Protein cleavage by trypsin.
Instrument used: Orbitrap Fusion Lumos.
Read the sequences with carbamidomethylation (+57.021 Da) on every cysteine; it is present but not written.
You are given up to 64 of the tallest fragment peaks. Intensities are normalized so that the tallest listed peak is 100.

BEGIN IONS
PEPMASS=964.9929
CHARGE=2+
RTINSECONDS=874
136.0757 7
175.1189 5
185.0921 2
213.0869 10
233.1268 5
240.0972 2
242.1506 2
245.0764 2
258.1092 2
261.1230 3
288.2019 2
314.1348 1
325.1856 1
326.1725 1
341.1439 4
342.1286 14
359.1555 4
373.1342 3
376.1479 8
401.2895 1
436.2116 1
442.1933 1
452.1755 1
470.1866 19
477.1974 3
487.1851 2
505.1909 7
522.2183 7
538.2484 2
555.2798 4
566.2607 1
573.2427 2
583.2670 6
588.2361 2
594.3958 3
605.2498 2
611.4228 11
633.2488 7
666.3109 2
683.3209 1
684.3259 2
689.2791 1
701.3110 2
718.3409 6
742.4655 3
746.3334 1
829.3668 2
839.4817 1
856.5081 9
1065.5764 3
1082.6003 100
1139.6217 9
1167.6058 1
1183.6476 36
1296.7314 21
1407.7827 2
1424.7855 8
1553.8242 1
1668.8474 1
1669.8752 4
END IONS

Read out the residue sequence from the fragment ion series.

Charge 2+ and m/z 964.9929 put the neutral mass of the precursor at 1927.971 Da.

y-ion series, C-terminus onward, starting at 19.018 (water plus a proton):
y1 175.1189: +156.1011 = R
y2 288.2019: +113.0830 = L/I
y3 401.2895: +113.0876 = L/I
y5 611.4228: +210.1333 = maybe L/I + P; order not shown
y6 742.4655: +131.0427 = M
y7 856.5081: +114.0426 = N
y9 1082.6003: +226.0922 = maybe E + P; order not shown
y10 1183.6476: +101.0473 = T
y11 1296.7314: +113.0838 = L/I
y12 1424.7855: +128.0541 = Q
y13 1553.8242: +129.0387 = E
y14 1668.8474: +115.0232 = D
What remains between the final y ion and the whole peptide (MH+)? 260.13 = maybe L/I + M(+15.99), or P + Y; order not shown

b series, read from the N-terminus, starting from a proton (1.007):
b2 261.1230: +260.1157 = maybe L/I + M(+15.99), or P + Y; order not shown
b3 376.1479: +115.0249 = D
b4 505.1909: +129.0430 = E
b5 633.2488: +128.0579 = Q
b6 746.3334: +113.0846 = L/I

Result: {260.1157}DEQLT{226.0922}NM{210.1333}LLR, incomplete where a mass is shown. I and L are not distinguished.

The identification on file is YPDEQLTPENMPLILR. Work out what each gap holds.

The gap of 260.1157 is YP, calculated 260.116.
The gap of 226.0922 is PE, calculated 226.095.
The gap of 210.1333 is PL, calculated 210.137.
Calculated mass 1927.971 Da; observed 1927.971 Da.

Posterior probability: 0.99
Peaks accounted for: 175.1189 [y(1)], 288.2019 [y(2)], 401.2895 [y(3)], 611.4228 [y(5)], 742.4655 [y(6)], 856.5081 [y(7)], 1082.6003 [y(9)], 1183.6476 [y(10)], 1296.7314 [y(11)], 1424.7855 [y(12)], 1553.8242 [y(13)], 1668.8474 [y(14)], 261.1230 [b(2)], 376.1479 [b(3)], 505.1909 [b(4)], 633.2488 [b(5)], 746.3334 [b(6)], 594.3958 [y(5)-NH3], 839.4817 [y(7)-NH3], 1065.5764 [y(9)-NH3], 487.1851 [b(4)-H2O], 829.3668 [b(7)-H2O], 233.1268 [a(2)], 477.1974 [a(4)], 718.3409 [a(6)], 185.0921 [int(PD-CO)], 213.0869 [int(PD)], 240.0972 [int(EQ-H2O)], 242.1506 [int(QL)], 245.0764 [int(DE)], 258.1092 [int(EQ)], 341.1439 [int(PEN)], 342.1286 [int(PDE)], 373.1342 [int(DEQ)], 442.1933 [int(TPEN)], 470.1866 [int(PDEQ)], 583.2670 [int(PDEQL)], 136.0757 [Imm-Y]